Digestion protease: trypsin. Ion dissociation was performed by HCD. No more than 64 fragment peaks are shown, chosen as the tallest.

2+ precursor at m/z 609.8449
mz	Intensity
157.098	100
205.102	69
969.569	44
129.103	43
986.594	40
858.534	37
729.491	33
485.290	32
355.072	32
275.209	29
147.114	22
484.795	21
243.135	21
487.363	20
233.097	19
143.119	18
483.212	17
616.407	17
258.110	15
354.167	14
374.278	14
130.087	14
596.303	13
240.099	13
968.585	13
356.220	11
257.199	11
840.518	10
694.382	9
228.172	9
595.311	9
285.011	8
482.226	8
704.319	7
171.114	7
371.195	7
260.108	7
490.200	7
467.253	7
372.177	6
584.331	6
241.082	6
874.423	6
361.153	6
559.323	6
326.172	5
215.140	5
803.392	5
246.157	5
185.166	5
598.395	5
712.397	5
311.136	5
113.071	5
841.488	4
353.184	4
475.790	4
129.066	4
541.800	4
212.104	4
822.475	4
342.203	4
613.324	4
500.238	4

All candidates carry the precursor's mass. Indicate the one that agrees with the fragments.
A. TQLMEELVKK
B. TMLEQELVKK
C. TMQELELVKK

(C)
Matches (b and y ions) = 6 for A, 8 for B and 12 for C.

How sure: 99%
Identified fragments: {"147.114": "y1", "275.209": "y2", "374.278": "y3", "487.363": "y4", "616.407": "y5", "729.491": "y6", "858.534": "y7", "986.594": "y8", "559.323": "y9^2+", "233.097": "b2", "361.153": "b3", "490.200": "b4", "129.103": "y1-18", "130.087": "y1-17", "257.199": "y2-18", "598.395": "y5-18", "840.518": "y7-18", "968.585": "y8-18", "969.569": "y8-17", "484.795": "y8-18^2+", "485.290": "y8-17^2+", "205.102": "a2", "215.140": "int EL-28", "228.172": "int VK", "240.099": "int QE-18", "243.135": "int EL", "258.110": "int QE", "260.108": "int MQ", "342.203": "int ELV", "353.184": "int QEL-18", "354.167": "int ELE-18", "356.220": "int LEL", "371.195": "int QEL", "372.177": "int ELE", "500.238": "int QELE"}